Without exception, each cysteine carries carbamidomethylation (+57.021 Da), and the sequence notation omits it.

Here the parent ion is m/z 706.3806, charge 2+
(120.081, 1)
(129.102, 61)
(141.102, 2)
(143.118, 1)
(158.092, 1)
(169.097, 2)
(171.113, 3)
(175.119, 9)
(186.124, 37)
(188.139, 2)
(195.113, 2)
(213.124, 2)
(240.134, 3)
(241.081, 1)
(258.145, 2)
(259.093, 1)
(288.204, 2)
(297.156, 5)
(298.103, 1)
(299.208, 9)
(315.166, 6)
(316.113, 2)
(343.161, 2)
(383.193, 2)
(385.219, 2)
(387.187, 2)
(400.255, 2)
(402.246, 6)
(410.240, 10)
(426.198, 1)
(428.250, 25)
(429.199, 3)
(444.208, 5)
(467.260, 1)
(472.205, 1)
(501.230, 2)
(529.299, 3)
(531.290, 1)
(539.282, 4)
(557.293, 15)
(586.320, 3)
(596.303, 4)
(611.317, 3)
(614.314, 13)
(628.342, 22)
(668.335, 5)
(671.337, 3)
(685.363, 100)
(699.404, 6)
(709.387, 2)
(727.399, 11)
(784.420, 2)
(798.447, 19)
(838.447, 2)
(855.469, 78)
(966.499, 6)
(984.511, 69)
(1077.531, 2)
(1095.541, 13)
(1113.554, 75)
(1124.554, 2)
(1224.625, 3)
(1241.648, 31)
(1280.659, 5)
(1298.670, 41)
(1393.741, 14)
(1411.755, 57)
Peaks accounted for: y1 +R (175.119); y2 +L (288.204); y3 +N (402.246); y4 +E (531.290); y5 +P (628.342); y6 +G (685.363); y7 +I (798.447); y8 +G (855.469); y9 +E (984.511); y10 +E (1113.554); y11 +K (1241.648); y12 +G (1298.670); b2 +IG (171.113); b3 +K (299.208); b4 +E (428.250); b5 +E (557.293); b6 +G (614.314); b7 +I (727.399); b8 +G (784.420); b11 +PEN (1124.554); y1-NH3 (158.092); y3-NH3 (385.219); y5-NH3 (611.317); y6-NH3 (668.335); y8-NH3 (838.447); y9-H2O (966.499); y10-H2O (1095.541); y11-NH3 (1224.625); y12-H2O (1280.659); b4-H2O (410.240); b5-H2O (539.282); b6-H2O (596.303); b7-H2O (709.387); a2 (143.118); a4 (400.255); a5 (529.299); a6 (586.320); a7 (699.404); prec (1411.755); GK internal (186.124); KE-H2O internal (240.134); EE-H2O internal (241.081); KE internal (258.145); EE internal (259.093); GKE-H2O internal (297.156); EEG-H2O internal (298.103); GKE internal (315.166); EEG internal (316.113); KEE internal (387.187); EEGI internal (429.199); GKEE internal (444.208)
Sequence: IGKEEGIGPENLR (confidence 99%)
Formula: C60H102N18O21; Monoisotopic mass: 1410.7467 Da; Precursor mass error: -0.0 ppm; Source protein: Acetyl-CoA carboxylase 1 (ACACA, Q13085); Taxon: Homo sapiens; Residues whose order the peaks leave open: none

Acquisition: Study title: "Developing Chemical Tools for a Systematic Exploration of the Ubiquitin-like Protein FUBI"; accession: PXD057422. The sample was sourced from Homo sapiens. Sample conditions: strain: HEK293T; material: cell lysate pulldown; extract: neutravidin affinity pulldown. Cleavage enzyme: trypsin. Instrument of acquisition: Orbitrap Exploris 480. Fragment m/z values are singly charged equivalents where a charge could be assigned, and as recorded otherwise.